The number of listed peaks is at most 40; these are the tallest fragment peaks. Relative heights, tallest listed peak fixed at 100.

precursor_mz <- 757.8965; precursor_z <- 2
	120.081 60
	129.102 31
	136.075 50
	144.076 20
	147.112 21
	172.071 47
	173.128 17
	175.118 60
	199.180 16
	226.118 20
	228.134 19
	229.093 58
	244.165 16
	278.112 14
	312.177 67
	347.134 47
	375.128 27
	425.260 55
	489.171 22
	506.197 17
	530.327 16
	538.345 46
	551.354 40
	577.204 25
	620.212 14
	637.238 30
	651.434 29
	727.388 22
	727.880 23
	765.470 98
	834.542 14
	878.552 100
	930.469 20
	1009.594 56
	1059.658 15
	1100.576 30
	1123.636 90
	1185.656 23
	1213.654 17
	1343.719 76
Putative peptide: (carb)-QGYNMLNLLIHR [0.99]
Modified residues: carbamylation on the N-terminus
Calculated monoisotopic mass: 1513.7824 Da
Mass error: -2.6 ppm
Explained intensity: 68%
Protein's organism: Homo sapiens
Annotation: 136.08 is imm. Y, 144.08 is a(1), 172.07 is b(1), 175.12 is y(1), 228.13 is internal LN, 229.09 is b(2), 278.11 is internal YN, 312.18 is y(2), 375.13 is b(3)-NH3, 425.26 is y(3), 489.17 is b(4)-NH3, 506.20 is b(4), 538.35 is y(4), 620.21 is b(5)-NH3, 637.24 is b(5), 651.43 is y(5), 765.47 is y(6), 878.55 is y(7), 1009.59 is y(8), 1123.64 is y(9), 1343.72 is y(11)

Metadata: The material is from Homo sapiens. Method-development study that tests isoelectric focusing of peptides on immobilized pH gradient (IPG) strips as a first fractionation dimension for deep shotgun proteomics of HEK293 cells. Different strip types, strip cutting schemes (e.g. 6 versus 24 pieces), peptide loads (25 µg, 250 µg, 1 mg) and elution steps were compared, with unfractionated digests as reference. Recorded for this sample: run type: fraction series; strain: HEK293; material: cells; dose: 1 mg peptide; fraction: 06. The digesting enzyme was trypsin. Note that fragmentation was by HCD.